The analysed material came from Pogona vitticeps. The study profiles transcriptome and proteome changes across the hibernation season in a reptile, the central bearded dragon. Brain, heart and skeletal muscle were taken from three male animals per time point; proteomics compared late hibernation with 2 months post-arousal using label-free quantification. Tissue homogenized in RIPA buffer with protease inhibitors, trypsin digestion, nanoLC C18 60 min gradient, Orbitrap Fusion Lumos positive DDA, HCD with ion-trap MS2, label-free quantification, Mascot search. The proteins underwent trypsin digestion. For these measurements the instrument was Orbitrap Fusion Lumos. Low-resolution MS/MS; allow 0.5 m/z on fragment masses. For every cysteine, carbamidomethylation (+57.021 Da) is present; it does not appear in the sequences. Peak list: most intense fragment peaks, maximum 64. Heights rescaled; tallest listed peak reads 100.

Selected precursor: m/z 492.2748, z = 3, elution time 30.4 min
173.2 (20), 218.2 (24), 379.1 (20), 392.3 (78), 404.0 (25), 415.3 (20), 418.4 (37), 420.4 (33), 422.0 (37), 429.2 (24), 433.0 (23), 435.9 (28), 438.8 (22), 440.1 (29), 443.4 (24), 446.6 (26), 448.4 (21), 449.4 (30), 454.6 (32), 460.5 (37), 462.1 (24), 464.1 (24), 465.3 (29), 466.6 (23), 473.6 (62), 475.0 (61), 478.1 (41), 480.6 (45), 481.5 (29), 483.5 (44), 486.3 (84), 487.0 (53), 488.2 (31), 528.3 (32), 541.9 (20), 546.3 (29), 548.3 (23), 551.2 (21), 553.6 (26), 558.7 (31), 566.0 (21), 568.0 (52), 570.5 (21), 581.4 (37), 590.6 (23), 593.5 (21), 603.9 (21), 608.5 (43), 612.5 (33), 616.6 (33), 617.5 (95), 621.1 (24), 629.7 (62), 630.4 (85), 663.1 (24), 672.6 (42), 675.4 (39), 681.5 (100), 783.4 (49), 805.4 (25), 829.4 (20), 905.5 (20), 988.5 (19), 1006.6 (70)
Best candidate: LKVKTTEEQAEAK (confidence 99%)
Chemical formula: C63H111N17O23; Monoisotopic mass: 1473.8039 Da; Precursor mass error: -0.9 ppm; Bonds covered: 9 of 12; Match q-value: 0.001; Protein match: Geranylgeranyl transferase type-2 subunit alpha (RABGGTA, A0ABM5EJ71); Position in protein: 5-17; Taxon: Pogona vitticeps; Observed mass: 1473.803 Da; Order taken from the database: T6-E7, A10-E11, A12-K13
Peaks accounted for:
173.2 20 unassigned
218.2 24 y2
379.1 20 y10+++
392.3 78 unassigned
404.0 25 unassigned
415.3 20 unassigned
418.4 37 y4
420.4 33 unassigned
422.0 37 unassigned
429.2 24 unassigned
433.0 23 unassigned
435.9 28 unassigned
438.8 22 unassigned
440.1 29 unassigned
443.4 24 unassigned
446.6 26 unassigned
448.4 21 unassigned
449.4 30 unassigned
454.6 32 unassigned
460.5 37 unassigned
462.1 24 unassigned
464.1 24 unassigned
465.3 29 b8++
466.6 23 unassigned
473.6 62 unassigned
475.0 61 unassigned
478.1 41 unassigned
480.6 45 unassigned
481.5 29 unassigned
483.5 44 unassigned
486.3 84 prec-H2O+++
487.0 53 unassigned
488.2 31 unassigned
528.3 32 unassigned
541.9 20 unassigned
546.3 29 y5
548.3 23 unassigned
551.2 21 unassigned
553.6 26 unassigned
558.7 31 unassigned
566.0 21 unassigned
568.0 52 y10++
570.5 21 b5
581.4 37 unassigned
590.6 23 unassigned
593.5 21 unassigned
603.9 21 unassigned
608.5 43 unassigned
612.5 33 unassigned
616.6 33 unassigned
617.5 95 y11++
621.1 24 unassigned
629.7 62 b11++
630.4 85 unassigned
663.1 24 unassigned
672.6 42 unassigned
675.4 39 y6
681.5 100 y12++
783.4 49 unassigned
805.4 25 unassigned
829.4 20 unassigned
905.5 20 y8
988.5 19 unassigned
1006.6 70 y9